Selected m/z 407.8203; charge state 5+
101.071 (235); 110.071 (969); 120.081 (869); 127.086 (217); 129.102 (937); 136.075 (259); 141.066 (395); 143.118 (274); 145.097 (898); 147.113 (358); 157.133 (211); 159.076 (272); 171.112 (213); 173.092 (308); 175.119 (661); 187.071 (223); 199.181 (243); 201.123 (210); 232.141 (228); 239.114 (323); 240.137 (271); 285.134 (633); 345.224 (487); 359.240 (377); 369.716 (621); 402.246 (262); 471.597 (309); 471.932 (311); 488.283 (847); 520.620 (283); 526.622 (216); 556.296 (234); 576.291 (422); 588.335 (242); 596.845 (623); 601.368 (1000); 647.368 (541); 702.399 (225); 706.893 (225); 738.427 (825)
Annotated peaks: 175.119 (y1), 359.240 (y3), 488.283 (y4), 601.368 (y5), 738.427 (y6), 369.716 (y6^2+), 596.845 (y10^2+), 647.368 (y11^2+), 526.622 (y13^3+), 173.092 (b2), 588.335 (y10-NH3^2+), 706.893 (y12-H2O^2+), 145.097 (a2), 143.118 (int(GL-CO)), 159.076 (int(AD-CO)), 171.112 (int(GL)), 187.071 (int(AD)), 239.114 (int(HT)), 285.134 (int(FH)), 101.071 (imm Q), 110.071 (imm H), 120.081 (imm F)
Putative IDs:
1. TADGLFHTPTQKHIEALR [0.99]
Mass error: +0.2 ppm
Bond coverage: 9 of 17
Measured neutral mass: 2034.065 Da

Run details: Conditions of this sample: run type: standard. Tandem mass spectra were obtained by HCD. Origin: chemical peptide synthesis.